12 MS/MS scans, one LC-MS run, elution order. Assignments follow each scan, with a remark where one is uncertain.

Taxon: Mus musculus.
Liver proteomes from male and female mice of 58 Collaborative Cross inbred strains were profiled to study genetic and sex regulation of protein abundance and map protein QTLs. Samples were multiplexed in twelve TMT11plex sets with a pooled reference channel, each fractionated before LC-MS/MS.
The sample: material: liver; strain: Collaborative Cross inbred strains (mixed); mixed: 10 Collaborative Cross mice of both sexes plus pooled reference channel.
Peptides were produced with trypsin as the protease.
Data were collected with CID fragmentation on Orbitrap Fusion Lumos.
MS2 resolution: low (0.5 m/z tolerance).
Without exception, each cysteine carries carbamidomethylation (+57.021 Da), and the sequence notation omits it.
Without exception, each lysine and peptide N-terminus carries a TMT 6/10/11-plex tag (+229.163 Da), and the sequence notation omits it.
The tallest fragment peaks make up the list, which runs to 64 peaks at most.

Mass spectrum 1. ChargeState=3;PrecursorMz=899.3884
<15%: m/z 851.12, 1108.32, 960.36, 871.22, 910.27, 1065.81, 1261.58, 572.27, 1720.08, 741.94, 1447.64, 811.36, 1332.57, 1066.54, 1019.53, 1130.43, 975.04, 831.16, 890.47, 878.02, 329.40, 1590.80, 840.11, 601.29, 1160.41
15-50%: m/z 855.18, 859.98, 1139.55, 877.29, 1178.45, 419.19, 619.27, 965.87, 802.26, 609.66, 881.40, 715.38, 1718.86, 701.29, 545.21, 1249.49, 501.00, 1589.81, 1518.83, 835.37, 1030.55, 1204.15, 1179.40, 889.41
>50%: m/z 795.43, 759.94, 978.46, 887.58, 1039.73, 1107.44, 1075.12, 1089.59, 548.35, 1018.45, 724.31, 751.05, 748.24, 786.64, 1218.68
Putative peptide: VAGN[Deamidated]ETSEAENDAAETEEAEEDR, probability 0.95
Bonds covered: 20 of 22; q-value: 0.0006; Organism: Mus musculus; Residues whose order the peaks leave open: A2-N4
Interpreted peaks: 329.40 b1; 419.19 y3; 548.35 y4; 572.27 b4; 601.29 y5-H2O; 619.27 y5; 701.29 b5; 715.38 b12-H2O++; 724.31 b12++; 748.24 y6; 751.05 b13-H2O++; 759.94 b13++; 786.64 b14-H2O++; 795.43 b14++; 802.26 b6; 840.11 y15++; 851.12 b15-H2O++; 859.98 b15++; 877.29 y7; 889.41 b7; 890.47 b7 isotope; 910.27 b16++; 960.36 y8-H2O; 965.87 b17-H2O++; 975.04 b17++; 978.46 y8; 1018.45 b8; 1019.53 b8 isotope; 1030.55 b18-H2O++; 1039.73 b18++; 1075.12 b19++; 1089.59 b9; 1107.44 y9; 1108.32 y9 isotope; 1130.43 b20-H2O++; 1139.55 b20++; 1160.41 y10-H2O; 1178.45 y10; 1179.40 y10 isotope; 1204.15 b21++; 1218.68 b10; 1249.49 y11; 1261.58 b22++; 1332.57 b11; 1447.64 b12; 1518.83 b13; 1589.81 b14; 1590.80 b14 isotope; 1718.86 b15

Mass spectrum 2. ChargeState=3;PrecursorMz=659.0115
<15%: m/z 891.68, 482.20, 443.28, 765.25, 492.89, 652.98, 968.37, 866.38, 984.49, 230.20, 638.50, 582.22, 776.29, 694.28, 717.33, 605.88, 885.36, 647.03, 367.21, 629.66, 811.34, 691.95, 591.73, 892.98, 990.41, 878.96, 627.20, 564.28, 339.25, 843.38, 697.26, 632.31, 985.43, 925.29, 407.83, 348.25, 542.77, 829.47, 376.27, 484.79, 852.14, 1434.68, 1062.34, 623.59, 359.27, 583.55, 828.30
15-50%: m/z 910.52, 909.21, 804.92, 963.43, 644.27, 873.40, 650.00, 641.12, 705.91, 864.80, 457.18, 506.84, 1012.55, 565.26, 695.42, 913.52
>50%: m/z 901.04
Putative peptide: unidentified

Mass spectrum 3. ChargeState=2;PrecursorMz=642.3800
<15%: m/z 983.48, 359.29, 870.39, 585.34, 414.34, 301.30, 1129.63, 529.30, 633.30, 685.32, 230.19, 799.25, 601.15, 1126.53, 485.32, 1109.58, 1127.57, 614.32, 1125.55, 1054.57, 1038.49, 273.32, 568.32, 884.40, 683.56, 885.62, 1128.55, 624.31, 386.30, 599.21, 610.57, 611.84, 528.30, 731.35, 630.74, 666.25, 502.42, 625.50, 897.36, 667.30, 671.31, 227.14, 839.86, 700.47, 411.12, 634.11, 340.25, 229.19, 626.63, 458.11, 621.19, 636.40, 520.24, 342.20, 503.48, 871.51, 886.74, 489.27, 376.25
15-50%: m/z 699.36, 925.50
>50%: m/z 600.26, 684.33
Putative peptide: ALADVPELAR, probability 0.99
Bonds covered: 8 of 9; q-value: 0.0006; Residues whose order the peaks leave open: P6-E7
Interpreted peaks: 301.30 b1; 359.29 y3; 386.30 a2; 414.34 b2; 485.32 b3; 568.32 y5-NH3; 585.34 y5; 600.26 b4; 601.15 b4 isotope; 633.30 precursor-H2O++; 684.33 y6; 685.32 y6 isotope; 699.36 b5; 700.47 b5 isotope; 799.25 y7; 870.39 y8; 871.51 y8 isotope; 925.50 b7; 983.48 y9; 1038.49 b8; 1109.58 b9

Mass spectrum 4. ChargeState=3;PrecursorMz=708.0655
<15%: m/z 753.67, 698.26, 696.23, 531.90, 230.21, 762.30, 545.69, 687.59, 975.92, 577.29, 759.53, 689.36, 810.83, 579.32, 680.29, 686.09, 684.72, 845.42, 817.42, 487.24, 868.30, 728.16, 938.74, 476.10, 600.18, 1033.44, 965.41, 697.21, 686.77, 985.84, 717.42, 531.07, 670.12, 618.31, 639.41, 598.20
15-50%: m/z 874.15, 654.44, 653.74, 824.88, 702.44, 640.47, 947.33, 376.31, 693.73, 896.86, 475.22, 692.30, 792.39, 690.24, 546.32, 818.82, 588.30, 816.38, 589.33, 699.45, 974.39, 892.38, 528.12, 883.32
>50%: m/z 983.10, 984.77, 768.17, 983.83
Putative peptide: TGVLQGGPESEVEIVK, carrying a sodium ion in place of a proton (+21.982 Da) at an undetermined site, probability 0.90
Organism: Mus musculus
Interpreted peaks: 376.31 y1; 475.22 y2; 476.10 y2 isotope; 487.24 b3; 545.69 b9++; 588.30 y3; 600.18 b4; 640.47 y9++; 653.74 b11++; 698.26 y11++; 699.45 y4-H2O; 717.42 y4; 728.16 b5; 762.30 y12++; 768.17 b13++; 816.38 y5; 817.42 y5 isotope; 818.82 y13++; 824.88 b14++; 868.30 y14++; 874.15 b15++; 896.86 y15++

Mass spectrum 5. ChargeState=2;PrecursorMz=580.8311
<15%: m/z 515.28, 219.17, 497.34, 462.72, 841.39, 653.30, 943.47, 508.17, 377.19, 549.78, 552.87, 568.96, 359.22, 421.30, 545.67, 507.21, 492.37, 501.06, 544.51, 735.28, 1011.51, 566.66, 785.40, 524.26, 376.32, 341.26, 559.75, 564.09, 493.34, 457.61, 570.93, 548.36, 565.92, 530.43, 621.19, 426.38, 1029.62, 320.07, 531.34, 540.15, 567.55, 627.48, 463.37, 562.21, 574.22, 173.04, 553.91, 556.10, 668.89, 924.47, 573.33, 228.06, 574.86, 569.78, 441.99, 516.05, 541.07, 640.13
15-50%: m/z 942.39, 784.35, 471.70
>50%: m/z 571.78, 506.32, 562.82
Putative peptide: PVNLMGTSL, probability 0.99
Bonds covered: 5 of 8; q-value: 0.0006; Organism: Mus musculus; Residues whose order the peaks leave open: P1-V2, N3-L4, S8-L9
Interpreted peaks: 219.17 y2; 377.19 y4; 508.17 y5; 571.78 precursor-H2O++; 653.30 b4; 735.28 y7; 784.35 b5; 785.40 b5 isotope; 841.39 b6; 942.39 b7; 943.47 b7 isotope; 1011.51 b8-H2O

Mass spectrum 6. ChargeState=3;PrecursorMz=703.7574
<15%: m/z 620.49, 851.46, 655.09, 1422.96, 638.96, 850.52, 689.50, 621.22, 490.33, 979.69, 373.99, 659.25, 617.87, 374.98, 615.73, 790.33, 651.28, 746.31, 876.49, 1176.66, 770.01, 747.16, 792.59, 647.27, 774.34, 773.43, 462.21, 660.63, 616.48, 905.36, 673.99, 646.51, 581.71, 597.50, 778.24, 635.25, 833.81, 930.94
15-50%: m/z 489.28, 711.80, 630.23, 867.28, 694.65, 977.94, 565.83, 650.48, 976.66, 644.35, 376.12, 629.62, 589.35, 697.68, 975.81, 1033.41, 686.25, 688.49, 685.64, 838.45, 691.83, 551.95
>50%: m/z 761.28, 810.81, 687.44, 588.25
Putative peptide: QLRPLYEEYVVLK selected as M+1, probability 0.85
Bonds covered: 6 of 12; Residues whose order the peaks leave open: Q1-E7
Interpreted peaks: 376.12 y1; 489.28 y2; 565.83 b7++; 588.25 y3; 630.23 b8++; 687.44 y4; 688.49 y4 isotope; 697.68 precursor-H2O+++; 711.80 b9++; 761.28 b10++; 810.81 b11++; 850.52 y5; 867.28 b12++; 979.69 y6

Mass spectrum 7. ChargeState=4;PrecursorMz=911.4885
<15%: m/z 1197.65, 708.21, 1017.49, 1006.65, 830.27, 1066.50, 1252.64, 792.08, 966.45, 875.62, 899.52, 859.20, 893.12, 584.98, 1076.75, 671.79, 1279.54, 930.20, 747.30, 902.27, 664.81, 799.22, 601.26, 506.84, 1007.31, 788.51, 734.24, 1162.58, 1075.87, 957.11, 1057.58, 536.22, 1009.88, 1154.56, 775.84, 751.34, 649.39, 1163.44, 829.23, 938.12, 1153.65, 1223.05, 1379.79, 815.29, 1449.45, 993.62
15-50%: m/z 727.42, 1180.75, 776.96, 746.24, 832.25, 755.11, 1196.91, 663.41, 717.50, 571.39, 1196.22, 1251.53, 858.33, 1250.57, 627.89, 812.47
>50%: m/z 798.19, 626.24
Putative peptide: EKPQIICYPETGHHIEPPYFPLCK selected as M+2, probability 0.99
Bonds covered: 7 of 23; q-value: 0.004; Residues whose order the peaks leave open: E1-G12, H14-I15, P18-P21, C23-K24
Interpreted peaks: 536.22 y2; 626.24 y8++; 649.39 y3; 746.24 y4 or b8++; 755.11 b15+++; 798.19 b16+++; 830.27 b17+++; 938.12 b12++; 1006.65 b13++; 1153.65 y7; 1196.22 b16++; 1250.57 y8; 1379.79 y9

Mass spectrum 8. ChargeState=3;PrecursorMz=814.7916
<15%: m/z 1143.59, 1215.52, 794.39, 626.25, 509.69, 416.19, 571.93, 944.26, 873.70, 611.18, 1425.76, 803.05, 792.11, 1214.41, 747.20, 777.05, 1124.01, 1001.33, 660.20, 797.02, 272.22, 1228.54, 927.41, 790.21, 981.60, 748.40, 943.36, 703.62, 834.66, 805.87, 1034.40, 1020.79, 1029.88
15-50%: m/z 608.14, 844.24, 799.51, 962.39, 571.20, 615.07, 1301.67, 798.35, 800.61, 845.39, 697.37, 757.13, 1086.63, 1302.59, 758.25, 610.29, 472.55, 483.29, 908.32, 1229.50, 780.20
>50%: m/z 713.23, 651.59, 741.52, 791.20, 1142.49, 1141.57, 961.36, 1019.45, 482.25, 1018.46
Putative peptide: SVPIATYGPVSPTVSFQPLPR, probability 0.99
Bonds covered: 14 of 20; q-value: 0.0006; Organism: Mus musculus; Residues whose order the peaks leave open: S1-V2, P3-I4, P9-V10, P12-T13, S15-F16, P20-R21
Interpreted peaks: 272.22 y2; 416.19 b2; 482.25 y4; 483.29 y4 isotope; 571.20 y10++; 608.14 b10++; 610.29 y5; 615.07 y11++; 626.25 b4; 651.59 b11++; 697.37 b5; 713.23 y13++; 741.52 y14++; 798.35 b6; 844.24 y7; 845.39 y7 isotope; 873.70 y16++; 943.36 y8; 961.36 b7; 962.39 b7 isotope; 1018.46 b8; 1029.88 b18++; 1141.57 y10; 1228.54 y11; 1301.67 b11; 1302.59 b11 isotope

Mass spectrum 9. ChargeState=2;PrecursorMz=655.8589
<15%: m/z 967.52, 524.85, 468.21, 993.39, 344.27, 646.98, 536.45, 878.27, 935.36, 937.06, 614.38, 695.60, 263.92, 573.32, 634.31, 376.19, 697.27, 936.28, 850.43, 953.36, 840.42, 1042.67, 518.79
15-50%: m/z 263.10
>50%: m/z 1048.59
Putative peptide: NPPGPWGLPF, probability 0.85
Bonds covered: 4 of 9; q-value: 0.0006; Organism: Mus musculus; Residues whose order the peaks leave open: P2-W6, P9-F10
Interpreted peaks: 263.10 y2; 344.27 b1; 376.19 y3; 646.98 precursor-H2O++; 878.27 b6; 935.36 b7; 936.28 b7 isotope; 967.52 y9; 1048.59 b8

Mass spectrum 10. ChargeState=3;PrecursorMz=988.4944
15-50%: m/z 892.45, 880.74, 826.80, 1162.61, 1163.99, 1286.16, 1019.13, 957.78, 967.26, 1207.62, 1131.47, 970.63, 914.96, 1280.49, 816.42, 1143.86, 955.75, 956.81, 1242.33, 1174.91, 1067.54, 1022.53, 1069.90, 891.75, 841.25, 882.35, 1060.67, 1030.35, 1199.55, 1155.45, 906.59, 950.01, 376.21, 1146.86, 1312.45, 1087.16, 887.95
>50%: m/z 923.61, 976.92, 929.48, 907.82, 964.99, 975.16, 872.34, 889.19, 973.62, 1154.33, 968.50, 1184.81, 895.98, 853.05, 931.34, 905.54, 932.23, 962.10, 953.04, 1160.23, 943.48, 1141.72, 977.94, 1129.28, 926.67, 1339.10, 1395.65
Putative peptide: no reliable match

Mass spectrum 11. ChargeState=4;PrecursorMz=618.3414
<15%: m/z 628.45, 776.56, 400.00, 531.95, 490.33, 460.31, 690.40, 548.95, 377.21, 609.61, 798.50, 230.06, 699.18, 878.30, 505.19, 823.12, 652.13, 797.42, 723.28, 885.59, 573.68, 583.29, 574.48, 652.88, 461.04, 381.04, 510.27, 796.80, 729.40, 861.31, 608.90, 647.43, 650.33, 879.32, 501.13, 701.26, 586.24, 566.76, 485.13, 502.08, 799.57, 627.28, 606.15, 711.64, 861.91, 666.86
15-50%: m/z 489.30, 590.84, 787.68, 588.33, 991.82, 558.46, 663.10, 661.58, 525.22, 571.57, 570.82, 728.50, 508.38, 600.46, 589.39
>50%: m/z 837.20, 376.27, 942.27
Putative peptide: unidentified

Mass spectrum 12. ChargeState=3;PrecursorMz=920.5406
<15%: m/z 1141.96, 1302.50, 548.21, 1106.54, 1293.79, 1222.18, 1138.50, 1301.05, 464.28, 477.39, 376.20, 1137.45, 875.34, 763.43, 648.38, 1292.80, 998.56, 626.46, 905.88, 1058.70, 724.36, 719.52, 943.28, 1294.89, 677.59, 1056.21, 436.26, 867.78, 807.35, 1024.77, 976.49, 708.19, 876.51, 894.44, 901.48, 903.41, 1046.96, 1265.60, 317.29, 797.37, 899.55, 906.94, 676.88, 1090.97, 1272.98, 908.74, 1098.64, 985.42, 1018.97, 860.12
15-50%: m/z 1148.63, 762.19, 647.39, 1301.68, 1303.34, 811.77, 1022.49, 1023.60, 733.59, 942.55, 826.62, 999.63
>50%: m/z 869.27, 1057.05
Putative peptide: SFPFVSKTLGVDFIDVATK selected as M+1, probability 0.99
Bonds covered: 15 of 18; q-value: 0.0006; Organism: Mus musculus; Residues whose order the peaks leave open: P3-F4, G10-V11, I14-D15
Interpreted peaks: 317.29 b1; 376.20 y1; 436.26 a2; 464.28 b2; 477.39 y2; 548.21 y3; 626.46 b7++; 647.39 y4; 648.38 y4 isotope; 676.88 b8++; 708.19 b4; 733.59 b9++ or y16+++; 762.19 b10++ or y5; 807.35 b5; 811.77 b11++; 869.27 b12++; 875.34 y6; 894.44 b6; 942.55 b13++; 976.49 y14++; 1022.49 y7; 1057.05 b15++; 1106.54 b16++; 1137.45 y8; 1141.96 b17++; 1148.63 y17++; 1222.18 y18++; 1293.79 y10; 1294.89 y10 isotope